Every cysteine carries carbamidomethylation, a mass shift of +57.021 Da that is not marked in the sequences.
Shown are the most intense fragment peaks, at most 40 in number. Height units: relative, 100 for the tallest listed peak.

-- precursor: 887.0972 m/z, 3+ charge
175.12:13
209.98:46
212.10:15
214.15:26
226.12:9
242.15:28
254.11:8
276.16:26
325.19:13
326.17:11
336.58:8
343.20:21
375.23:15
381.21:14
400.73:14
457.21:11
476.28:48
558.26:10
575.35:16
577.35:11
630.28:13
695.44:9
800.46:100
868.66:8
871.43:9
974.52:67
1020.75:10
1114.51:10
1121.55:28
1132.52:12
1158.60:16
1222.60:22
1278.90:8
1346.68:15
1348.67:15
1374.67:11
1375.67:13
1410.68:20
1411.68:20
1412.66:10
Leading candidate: QLTMSSIQSSSVSTTM(+15.99)SSPQVTVTR
Probability: 90%
Chemical formula: C107H187N31O43S2
Precursor mass error: -5.4 ppm
Share of listed intensity explained: 74%
Bond coverage: 12 of 24
From protein: Major antigen-like (LOC116302485, A0A6P8ILG1)
Observed mass: 2658.270 Da
Stretches of unproven order: Q1-L2, M4-V12, S13-T14, P19-Q20
Peaks accounted for:
ion	m/z
y1	175.12
a2	214.15
PQ internal	226.12
b2	242.15
y2	276.16
b3-H2O	325.19
b3-NH3	326.17
b3	343.20
y3	375.23
y7 2+	400.73
b4-NH3	457.21
y4	476.28
y5	575.35
b6-H2O	630.28
y7	800.46
b8-H2O	871.43
y9	974.52
y10	1121.55
b11-H2O	1132.52
y11-CH4SO	1158.60
y11	1222.60
y13-CH4SO	1346.68
y13	1410.68
y13 iso1	1411.68

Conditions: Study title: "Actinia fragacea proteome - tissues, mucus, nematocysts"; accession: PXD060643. The specimen is from Actinia fragacea. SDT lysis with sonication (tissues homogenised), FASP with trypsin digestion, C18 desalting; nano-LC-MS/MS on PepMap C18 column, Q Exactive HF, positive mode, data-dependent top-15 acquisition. The sample: extract: SDT buffer protein extract, trypsin digest. Digested with trypsin. Instrument used: Q Exactive HF.